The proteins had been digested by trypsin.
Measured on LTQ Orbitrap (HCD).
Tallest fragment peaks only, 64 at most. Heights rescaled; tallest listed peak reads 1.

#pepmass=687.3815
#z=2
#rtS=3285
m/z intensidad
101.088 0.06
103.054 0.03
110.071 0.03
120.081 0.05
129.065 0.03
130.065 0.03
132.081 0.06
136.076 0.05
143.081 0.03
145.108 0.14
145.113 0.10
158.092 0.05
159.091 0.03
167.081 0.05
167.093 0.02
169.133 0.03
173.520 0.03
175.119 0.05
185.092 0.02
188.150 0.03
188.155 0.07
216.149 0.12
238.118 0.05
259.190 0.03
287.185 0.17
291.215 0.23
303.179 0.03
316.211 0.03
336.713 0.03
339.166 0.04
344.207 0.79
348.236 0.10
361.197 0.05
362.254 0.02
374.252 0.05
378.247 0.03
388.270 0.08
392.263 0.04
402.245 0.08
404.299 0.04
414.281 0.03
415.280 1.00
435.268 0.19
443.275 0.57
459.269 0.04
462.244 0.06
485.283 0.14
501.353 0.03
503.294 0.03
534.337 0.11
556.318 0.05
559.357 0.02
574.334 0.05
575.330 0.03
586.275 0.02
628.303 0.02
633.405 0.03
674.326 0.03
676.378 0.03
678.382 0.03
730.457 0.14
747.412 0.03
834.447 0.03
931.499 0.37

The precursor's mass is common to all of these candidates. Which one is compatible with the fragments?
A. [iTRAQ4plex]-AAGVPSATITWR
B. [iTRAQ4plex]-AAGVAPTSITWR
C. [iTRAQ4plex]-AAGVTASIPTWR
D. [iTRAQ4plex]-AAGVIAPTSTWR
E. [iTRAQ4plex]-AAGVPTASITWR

Option: A; peptide: [iTRAQ4plex]-AAGVPSATITWR.

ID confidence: 99%
Marked peaks:
175.119  y1
361.197  y2
462.244  y3
575.330  y4
676.378  y5
747.412  y6
834.447  y7
931.499  y8
216.149  b1
287.185  b2
344.207  b3
443.275  b4
158.092  y1-NH3
188.150  a1
259.190  a2
316.211  a3
415.280  a4
678.382  parent-H2O++
129.065  int AG
167.081  int PS-H2O
185.092  int PS
159.091  imm(W)
145.108  whole tag